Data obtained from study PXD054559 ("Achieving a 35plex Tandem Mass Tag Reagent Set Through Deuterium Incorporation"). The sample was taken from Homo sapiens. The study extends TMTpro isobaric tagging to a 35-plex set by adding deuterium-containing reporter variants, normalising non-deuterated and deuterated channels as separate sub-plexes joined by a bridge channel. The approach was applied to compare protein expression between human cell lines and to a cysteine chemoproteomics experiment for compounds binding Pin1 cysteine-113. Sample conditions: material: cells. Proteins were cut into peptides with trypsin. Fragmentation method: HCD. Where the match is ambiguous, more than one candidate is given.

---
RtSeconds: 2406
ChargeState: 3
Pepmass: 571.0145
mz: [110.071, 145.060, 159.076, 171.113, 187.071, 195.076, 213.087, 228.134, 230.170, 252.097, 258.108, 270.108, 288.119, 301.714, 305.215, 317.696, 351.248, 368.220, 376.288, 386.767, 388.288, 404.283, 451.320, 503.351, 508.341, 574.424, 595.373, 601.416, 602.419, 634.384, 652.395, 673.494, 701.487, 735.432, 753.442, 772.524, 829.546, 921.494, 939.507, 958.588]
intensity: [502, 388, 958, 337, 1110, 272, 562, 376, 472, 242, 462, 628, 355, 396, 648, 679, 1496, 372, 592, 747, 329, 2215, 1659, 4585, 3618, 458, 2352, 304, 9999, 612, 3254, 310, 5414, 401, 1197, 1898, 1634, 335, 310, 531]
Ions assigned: y1 (451.32), y2 (508.34), y3 (595.37), y4 (652.40), y5 (753.44), y7 (939.51), b1 (404.28), b2 (503.35), b3 (602.42), b4 (701.49), b5 (772.52), b6 (829.55), b7 (958.59), y4-H2O (634.38), y4-H2O(2+) (317.70), y5-H2O (735.43), y5-H2O(2+) (368.22), y7-H2O (921.49), a1 (376.29), a3 (574.42), a4 (673.49), internal GS (145.06), internal TG (159.08), internal VA (171.11), internal GE (187.07), internal VAG (228.13), internal AGE (258.11), internal GET-H2O (270.11), internal GET (288.12), tag ion (305.22)
Shortlist:
  (tmtpro)-VVVVAGETGSGK(tmtpro) | confident
Theoretical neutral mass: 1710.0173 Da
Intensity explained: 90%
Bonds covered: 11 of 11
Species: Homo sapiens
Observed mass: 1710.022 Da
Stretches of unproven order: none